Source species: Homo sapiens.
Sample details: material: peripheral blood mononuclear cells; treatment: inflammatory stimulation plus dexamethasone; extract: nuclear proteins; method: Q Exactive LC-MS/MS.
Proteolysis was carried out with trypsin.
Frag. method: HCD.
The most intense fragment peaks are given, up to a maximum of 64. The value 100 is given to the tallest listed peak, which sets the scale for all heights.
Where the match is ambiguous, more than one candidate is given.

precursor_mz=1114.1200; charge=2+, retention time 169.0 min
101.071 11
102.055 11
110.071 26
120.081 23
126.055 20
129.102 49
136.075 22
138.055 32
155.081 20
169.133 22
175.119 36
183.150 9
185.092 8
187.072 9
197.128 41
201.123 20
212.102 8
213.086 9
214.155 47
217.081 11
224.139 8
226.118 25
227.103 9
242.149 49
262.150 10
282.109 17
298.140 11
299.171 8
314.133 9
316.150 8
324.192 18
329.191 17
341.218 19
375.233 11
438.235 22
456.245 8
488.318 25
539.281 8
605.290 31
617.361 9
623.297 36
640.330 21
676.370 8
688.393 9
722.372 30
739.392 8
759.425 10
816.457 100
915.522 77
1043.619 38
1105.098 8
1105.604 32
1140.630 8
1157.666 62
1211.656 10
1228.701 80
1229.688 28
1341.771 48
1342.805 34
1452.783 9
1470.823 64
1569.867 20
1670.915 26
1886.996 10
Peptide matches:
1. QLVDTTVELANKVGAAEIISR (confident)
Mods: none
Precursor error: +1.6 ppm
Taxon: Homo sapiens
Measured neutral mass: 2226.225 Da
Residues the ladder does not order: Q1-L2
Fragment assignments: 101.071 is a1, 102.055 is E immonium, 175.119 is y1, 201.123 is int. TV, 214.155 is a2, 217.081 is int. DT, 224.139 is b2-H2O, 242.149 is b2, 262.150 is y2, 298.140 is int. VDT-H2O, 299.171 is int. LAN, 316.150 is int. VDT, 324.192 is b3-NH3, 341.218 is b3, 375.233 is y3, 438.235 is b4-H2O, 456.245 is b4, 488.318 is y4, 539.281 is b5-H2O, 617.361 is y5, 640.330 is b6-H2O, 688.393 is y6, 739.392 is b7-H2O, 759.425 is y7, 816.457 is y8, 915.522 is y9, 1043.619 is y10, 1105.098 is parent-H2O^2, 1105.604 is parent-NH3^2, 1140.630 is y11-NH3, 1157.666 is y11, 1211.656 is y12-NH3, 1228.701 is y12, 1341.771 is y13, 1470.823 is y14, 1569.867 is y15, 1670.915 is y16, 1886.996 is y18